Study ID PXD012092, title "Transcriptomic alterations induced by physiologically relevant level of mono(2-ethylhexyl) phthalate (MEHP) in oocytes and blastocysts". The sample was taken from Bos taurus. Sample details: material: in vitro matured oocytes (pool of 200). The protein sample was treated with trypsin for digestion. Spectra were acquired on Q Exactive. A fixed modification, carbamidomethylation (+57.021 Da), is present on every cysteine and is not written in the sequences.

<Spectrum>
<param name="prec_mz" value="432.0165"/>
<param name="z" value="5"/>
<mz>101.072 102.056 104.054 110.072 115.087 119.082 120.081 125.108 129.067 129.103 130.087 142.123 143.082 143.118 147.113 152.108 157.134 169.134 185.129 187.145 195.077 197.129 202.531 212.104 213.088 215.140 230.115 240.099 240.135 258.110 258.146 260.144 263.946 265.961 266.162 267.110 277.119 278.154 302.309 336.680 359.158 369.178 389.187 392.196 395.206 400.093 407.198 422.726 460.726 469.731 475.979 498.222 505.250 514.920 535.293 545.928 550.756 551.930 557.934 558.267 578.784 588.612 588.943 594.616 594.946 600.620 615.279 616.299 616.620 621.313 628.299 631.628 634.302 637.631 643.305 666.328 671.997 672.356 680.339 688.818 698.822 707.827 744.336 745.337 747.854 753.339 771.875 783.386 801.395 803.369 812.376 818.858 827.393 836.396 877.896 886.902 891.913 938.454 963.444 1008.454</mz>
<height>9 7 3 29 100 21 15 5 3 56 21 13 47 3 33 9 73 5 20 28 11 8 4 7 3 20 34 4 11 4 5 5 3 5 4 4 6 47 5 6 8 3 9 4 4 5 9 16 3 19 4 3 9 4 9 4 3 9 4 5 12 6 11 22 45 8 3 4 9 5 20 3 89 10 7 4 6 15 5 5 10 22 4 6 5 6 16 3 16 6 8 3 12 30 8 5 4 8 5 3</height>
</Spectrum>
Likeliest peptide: AALTQEKEEFAHEHKEMK - very high
Chemical formula: C93H146N26O31S; Error: +4.3 ppm; Explained intensity: 73%; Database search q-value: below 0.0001; Organism: Bos taurus; Measured neutral mass: 2155.046 Da; Stretches of unproven order: none
Ions assigned: 115.09 is a2, 634.30 is y15 3+, 157.13 is int AL-CO, 129.10 is y1-H2O, 278.15 is y2, 143.08 is b2, 230.12 is int TQ, 147.11 is y1, 836.40 is y13 2+, 110.07 is imm(H), 187.15 is int LT-CO, 707.83 is y11 2+, 130.09 is y1-NH3, 185.13 is int AL, 215.14 is int LT, 469.73 is y7 2+, 771.88 is y12 2+, 801.40 is y6, 120.08 is imm(F), 672.36 is y5, 578.78 is y9 2+, 827.39 is y13-H2O 2+, 240.14 is int EK-H2O, 698.82 is y11-H2O 2+, 101.07 is imm(Q), 407.20 is y3, 535.29 is y4, 505.25 is y8 2+, 389.19 is y3-H2O, 938.45 is y7, 197.13 is int LT-H2O, 359.16 is int TQE, 600.62 is y14 3+, 212.10 is int TQ-H2O, 102.06 is imm(E), 643.31 is y10 2+, 672.00 is y16 3+, 277.12 is int EF, 336.68 is y5 2+, 558.27 is y13 3+ isotope, 260.14 is y2-H2O, 258.15 is int EK, 258.11 is int QE, 395.21 is int EHK, 267.11 is int HE, 266.16 is int HK, 240.10 is int QE-H2O, 557.93 is y13 3+, 891.91 is y14-NH3 2+, 392.20 is y6-H2O 2+, 514.92 is y12 3+, 783.39 is y6-H2O, 460.73 is y7-H2O 2+, 104.05 is imm(M)